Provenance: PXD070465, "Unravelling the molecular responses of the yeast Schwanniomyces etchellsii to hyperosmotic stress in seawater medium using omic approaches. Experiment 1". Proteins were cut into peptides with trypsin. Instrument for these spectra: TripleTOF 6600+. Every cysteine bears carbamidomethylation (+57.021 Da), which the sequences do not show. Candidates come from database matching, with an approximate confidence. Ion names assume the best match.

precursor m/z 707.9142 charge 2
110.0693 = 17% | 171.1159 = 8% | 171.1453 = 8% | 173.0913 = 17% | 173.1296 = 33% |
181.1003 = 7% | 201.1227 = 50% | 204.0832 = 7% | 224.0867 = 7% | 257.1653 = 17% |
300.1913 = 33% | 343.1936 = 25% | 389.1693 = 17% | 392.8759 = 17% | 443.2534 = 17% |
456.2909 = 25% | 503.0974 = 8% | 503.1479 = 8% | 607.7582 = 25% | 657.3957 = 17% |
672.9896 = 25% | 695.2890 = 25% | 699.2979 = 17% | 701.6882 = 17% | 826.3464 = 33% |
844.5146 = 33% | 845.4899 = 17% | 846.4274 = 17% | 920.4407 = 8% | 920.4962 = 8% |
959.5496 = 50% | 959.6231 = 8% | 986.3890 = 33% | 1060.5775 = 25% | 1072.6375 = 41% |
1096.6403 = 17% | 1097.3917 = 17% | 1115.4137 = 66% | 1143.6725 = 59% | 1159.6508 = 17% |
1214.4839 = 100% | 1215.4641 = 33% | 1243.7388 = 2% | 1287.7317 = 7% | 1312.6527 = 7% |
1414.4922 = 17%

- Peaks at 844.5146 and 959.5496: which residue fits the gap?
  It works out to 115.0350, which fits aspartate (D) (residue mass 115.0269).

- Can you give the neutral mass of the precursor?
  Computed: 1413.814 Da. Method: (m/z − 1.00728) × 2.

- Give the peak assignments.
  173.0913: b2, 343.1936: b4, 657.3957: y12^2+, 844.5146: y7, 959.5496: y8, 1072.6375: y9, 1143.6725: y10

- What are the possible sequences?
  TAVALDTILNQKK, probability 98%

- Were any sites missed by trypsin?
  1; cleavage was missed after K12.

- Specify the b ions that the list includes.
  b2 and b4.

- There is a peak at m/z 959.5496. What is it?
  At m/z 959.5496: y8, corresponding to the last 8 residues (DTILNQKK), charge 1+.

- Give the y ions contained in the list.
  y7, y8, y9, y10 and y12.